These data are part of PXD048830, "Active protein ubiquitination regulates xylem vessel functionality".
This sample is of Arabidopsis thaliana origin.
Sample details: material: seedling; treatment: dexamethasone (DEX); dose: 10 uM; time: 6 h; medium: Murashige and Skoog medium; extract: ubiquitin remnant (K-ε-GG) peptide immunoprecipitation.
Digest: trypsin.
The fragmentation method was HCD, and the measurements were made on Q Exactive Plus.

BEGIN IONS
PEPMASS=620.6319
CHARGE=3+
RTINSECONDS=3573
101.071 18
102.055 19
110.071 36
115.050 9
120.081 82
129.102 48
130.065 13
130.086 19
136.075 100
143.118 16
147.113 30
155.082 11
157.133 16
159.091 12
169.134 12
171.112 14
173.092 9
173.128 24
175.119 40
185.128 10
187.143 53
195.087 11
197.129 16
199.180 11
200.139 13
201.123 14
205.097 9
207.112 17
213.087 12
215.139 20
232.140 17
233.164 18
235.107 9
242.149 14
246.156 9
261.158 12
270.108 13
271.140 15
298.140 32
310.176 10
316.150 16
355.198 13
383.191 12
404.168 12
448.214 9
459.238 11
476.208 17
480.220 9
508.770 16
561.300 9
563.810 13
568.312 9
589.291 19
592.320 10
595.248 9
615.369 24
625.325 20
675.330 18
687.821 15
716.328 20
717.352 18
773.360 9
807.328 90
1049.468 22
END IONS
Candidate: DSLLGPDIK[GG]PDDSMSR
Chance of being right: 99%
Theoretical neutral mass: 1858.8731 Da; Explained intensity: 23%; Bonds covered: 8 of 15; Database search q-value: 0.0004; Residues the ladder does not order: D1-L3, P6-I8, P10-D11, S13-S15
Identified fragments: 175.12 (y1), 270.11 (internal-GPD), 298.14 (b3-H2O), 316.15 (b3), 383.19 (internal-LGPD), 404.17 (y7²⁺), 480.22 (y4), 568.31 (internal-PDIK[GG]), 595.25 (y5), 687.82 (y11²⁺), 716.33 (y12²⁺), 807.33 (y7), 1049.47 (y8)